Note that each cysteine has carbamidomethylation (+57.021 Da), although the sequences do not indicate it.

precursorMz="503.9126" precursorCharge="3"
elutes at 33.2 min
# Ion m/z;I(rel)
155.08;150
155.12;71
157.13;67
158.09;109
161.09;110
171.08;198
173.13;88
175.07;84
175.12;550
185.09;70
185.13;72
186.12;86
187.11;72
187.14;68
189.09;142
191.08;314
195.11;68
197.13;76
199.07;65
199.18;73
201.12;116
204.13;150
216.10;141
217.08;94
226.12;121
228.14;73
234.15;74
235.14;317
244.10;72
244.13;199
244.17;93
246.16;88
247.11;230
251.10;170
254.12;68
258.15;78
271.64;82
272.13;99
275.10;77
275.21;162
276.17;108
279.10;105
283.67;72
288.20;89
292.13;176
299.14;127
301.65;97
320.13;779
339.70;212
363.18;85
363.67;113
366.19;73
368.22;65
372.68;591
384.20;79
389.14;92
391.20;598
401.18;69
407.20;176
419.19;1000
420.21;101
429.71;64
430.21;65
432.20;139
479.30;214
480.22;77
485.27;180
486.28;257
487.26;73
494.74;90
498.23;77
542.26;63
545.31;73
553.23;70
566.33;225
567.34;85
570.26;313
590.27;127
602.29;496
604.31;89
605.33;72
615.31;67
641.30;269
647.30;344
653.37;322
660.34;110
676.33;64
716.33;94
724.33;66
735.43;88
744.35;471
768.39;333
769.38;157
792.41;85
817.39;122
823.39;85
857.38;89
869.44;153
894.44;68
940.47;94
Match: KDYYATDSSGFKK (high)
Chemical formula: C68H100N16O23
Calculated mass: 1508.7147 Da
Intensity explained: 19%
Bonds covered: 9 of 12
From protein: Arylphorin subunit alpha (A0A8R2C8Y4)
Taxon: Bombyx mori
Observed mass: 1508.716 Da
Fragment ions: 226.12: b2-H2O, 244.13: b2, 275.21: y2, 283.67: y5²⁺, 407.20: b3, 479.30: y4, 542.26: a4, 553.23: b4-NH3, 566.33: y5, 570.26: b4, 641.30: b5, 653.37: y6, 724.33: b6-H2O, 768.39: y7, 857.38: b7, 869.44: y8, 940.47: y9

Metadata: The biological material was derived from Bombyx mori. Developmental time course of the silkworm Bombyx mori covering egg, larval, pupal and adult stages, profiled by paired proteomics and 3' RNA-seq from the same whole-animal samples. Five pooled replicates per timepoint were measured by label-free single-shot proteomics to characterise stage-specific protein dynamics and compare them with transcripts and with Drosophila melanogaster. Experimental condition: material: whole animal; time: pupa, day 3 post-pupation; stage: pupa. The proteins had been digested by trypsin. Data were collected with HCD fragmentation on Orbitrap Exploris 480.